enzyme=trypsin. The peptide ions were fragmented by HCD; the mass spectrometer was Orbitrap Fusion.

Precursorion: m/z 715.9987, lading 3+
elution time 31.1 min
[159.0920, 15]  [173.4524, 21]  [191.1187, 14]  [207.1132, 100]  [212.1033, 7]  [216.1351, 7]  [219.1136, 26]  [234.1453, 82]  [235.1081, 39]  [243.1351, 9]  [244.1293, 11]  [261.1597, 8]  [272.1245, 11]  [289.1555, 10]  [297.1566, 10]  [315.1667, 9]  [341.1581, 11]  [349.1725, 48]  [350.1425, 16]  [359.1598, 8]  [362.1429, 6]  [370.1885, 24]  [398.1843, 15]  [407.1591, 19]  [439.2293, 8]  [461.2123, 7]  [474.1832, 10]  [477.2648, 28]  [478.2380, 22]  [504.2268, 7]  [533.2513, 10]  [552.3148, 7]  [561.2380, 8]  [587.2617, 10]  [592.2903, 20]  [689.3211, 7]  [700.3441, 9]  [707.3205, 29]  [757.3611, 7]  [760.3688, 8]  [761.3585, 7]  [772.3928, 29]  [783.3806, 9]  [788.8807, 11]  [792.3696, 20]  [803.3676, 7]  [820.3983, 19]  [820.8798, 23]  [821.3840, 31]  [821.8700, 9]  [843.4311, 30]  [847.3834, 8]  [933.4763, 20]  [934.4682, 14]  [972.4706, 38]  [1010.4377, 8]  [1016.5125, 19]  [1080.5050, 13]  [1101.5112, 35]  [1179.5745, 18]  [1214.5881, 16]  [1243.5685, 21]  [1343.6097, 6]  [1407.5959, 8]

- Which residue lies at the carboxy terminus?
  Lysine, written K.

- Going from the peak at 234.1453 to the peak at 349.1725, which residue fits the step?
  Observed difference: 115.0272. Matching residue: asparagine (N) with deamidation. Residue mass: 115.0269.

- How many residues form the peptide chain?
  A total of 19 residues.

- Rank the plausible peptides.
  1. YADGVGPGWYM[Oxidation]LIDDKN[Deamidated]SK, almost certain

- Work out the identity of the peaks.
  207.1132 → a2
234.1453 → y2
349.1725 → y3
235.1081 → b2
821.3840 → y14²⁺+i
707.3205 → y6
477.2648 → y4
820.8798 → y14²⁺
1243.5685 → y10
792.3696 → y13²⁺
933.4763 → y8
592.2903 → y5
820.3983 → y7
407.1591 → b4
1179.5745 → y10-CH4SO
159.0920 → immonium W
1080.5050 → y9
341.1581 → internal-PGW
244.1293 → internal-DK
272.1245 → internal-DGV
788.8807 → y14-CH4SO²⁺
474.1832 → internal-DDKN[Deamidated]
783.3806 → y13-H2O²⁺
760.3688 → y13-CH4SO²⁺
212.1033 → internal-GPG
803.3676 → y7-NH3
689.3211 → y6-H2O
216.1351 → y2-H2O